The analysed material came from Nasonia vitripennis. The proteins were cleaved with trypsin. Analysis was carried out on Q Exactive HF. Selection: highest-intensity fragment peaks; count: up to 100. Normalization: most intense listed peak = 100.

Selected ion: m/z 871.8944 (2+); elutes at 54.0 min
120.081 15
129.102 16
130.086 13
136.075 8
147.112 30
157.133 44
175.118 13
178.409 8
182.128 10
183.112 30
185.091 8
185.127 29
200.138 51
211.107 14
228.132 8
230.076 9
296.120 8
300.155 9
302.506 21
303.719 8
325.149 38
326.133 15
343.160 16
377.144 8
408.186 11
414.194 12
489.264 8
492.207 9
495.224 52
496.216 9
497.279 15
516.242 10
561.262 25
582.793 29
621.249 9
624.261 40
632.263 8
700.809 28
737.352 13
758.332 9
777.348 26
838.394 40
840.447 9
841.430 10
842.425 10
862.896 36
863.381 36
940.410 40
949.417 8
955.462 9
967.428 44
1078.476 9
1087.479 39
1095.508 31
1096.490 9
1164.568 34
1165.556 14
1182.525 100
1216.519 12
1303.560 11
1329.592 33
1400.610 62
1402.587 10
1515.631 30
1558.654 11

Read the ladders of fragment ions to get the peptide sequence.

Neutral precursor mass: 1741.774 Da, from m/z 871.8944 at charge 2+.

Take water plus a proton (19.018) as the start and read the y series from the C-terminus:
y1 147.112: +128.094 = K
y3 408.186: +261.074 = a gap (could be C(+57.02) + T, or M(+15.99) + N, in either order)
y4 495.224: +87.038 = S
y5 624.261: +129.037 = E
y6 737.352: +113.091 = L/I
y7 838.394: +101.042 = T
y8 967.428: +129.034 = E
y10 1182.525: +215.097 = a gap (could be N + T, or Q + S, in either order)
y11 1329.592: +147.067 = F
y13 1558.654: +229.062 = a gap (could be D + N, in either order)
End of the y ladder to MH+: 184.13 = a gap (could be A + L/I, in either order)

b ions read from the N-terminal end; the starting point is a proton (1.007):
b2 185.127: +184.120 = a gap (could be A + L/I, in either order)
b3 300.155: +115.028 = D
b4 414.194: +114.039 = N
b5 561.262: +147.068 = F

Combined: {184.120}DNF{215.097}ETLES{261.074}K. These steps give only the mass of each gap. L = Leu or Ile.

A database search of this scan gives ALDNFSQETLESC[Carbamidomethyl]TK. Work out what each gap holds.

AL accounts for the 184.120 gap (calc. 184.121).
SQ accounts for the 215.097 gap (calc. 215.091).
C[Carbamidomethyl]T accounts for the 261.074 gap (calc. 261.078).
Peptide mass: 1741.783 Da (calculated).

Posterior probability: 0.90
Fragment ions:
* 1182.525 = y10
* 495.224 = y4
* 157.133 = a2
* 967.428 = y8
* 838.394 = y7
* 624.261 = y5
* 862.896 = prec-H2O²⁺
* 863.381 = prec-NH3²⁺
* 1329.592 = y11
* 1095.508 = y9
* 147.112 = y1
* 185.127 = b2
* 561.262 = b5
* 129.102 = y1-H2O
* 120.081 = Imm-F
* 130.086 = y1-NH3
* 737.352 = y6
* 414.194 = b4
* 1558.654 = y13
* 408.186 = y3
* 230.076 = DN internal
* 758.332 = b7-H2O
* 1078.476 = y9-NH3
* 300.155 = b3
* 492.207 = FSQE internal
* 949.417 = y8-H2O
* 377.144 = DNF internal
Likely co-fragmented peptide: QVDPSEFYC[Carbamidomethyl]QNEVK (2+), giving b2 228.132, b3 343.160, y4 489.264, y6 777.348, y7 940.410, y8 1087.479, y9 1216.519, y10 1303.560, y11 1400.610, y12 1515.631